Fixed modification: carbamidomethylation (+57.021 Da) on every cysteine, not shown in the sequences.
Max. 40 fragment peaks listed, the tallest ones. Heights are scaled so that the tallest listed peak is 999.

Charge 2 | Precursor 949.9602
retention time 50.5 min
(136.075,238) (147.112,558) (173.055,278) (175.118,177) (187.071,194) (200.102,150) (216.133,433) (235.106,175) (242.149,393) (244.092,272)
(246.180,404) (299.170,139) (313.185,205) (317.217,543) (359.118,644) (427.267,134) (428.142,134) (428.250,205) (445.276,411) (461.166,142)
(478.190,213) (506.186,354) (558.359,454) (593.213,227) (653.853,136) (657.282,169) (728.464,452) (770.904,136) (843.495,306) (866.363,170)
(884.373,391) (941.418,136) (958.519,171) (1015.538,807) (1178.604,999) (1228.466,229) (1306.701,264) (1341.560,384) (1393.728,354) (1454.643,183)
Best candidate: GDADFSKYGDDGILQAVK, confident
Mods: none
Elemental formula: C83H127N21O30
Precursor mass error: +0.0 ppm
Share of listed intensity explained: 94%
Bonds covered: 16 of 17
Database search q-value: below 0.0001
Residues the ladder does not order: G1-D2
Fragment ions:
147.112  y1
246.180  y2
317.217  y3
445.276  y4
558.359  y5
728.464  y7
843.495  y8
958.519  y9
1015.538  y10
1178.604  y11
1306.701  y12
653.853  y12(2+)
1393.728  y13
770.904  y14(2+)
173.055  b2
244.092  b3
359.118  b4
506.186  b5
593.213  b6
884.373  b8
1228.466  b12
1341.560  b13
1454.643  b14
427.267  y4-18
428.250  y4-17
866.363  b8-18
478.190  a5
187.071  int DA
200.102  int QA
216.133  int SK
235.106  int FS
242.149  int LQ
299.170  int QAV
313.185  int LQA
136.075  Y immonium

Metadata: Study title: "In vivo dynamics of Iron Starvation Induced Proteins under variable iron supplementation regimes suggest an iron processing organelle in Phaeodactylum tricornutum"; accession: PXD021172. The analysed material came from Phaeodactylum tricornutum. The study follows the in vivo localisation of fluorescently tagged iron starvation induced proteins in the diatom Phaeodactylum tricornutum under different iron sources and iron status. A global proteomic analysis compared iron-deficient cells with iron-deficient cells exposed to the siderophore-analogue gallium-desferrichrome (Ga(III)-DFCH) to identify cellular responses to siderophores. The sample: material: cells. Proteins were digested with trypsin. The mass spectrometer used for acquisition was Q Exactive Plus.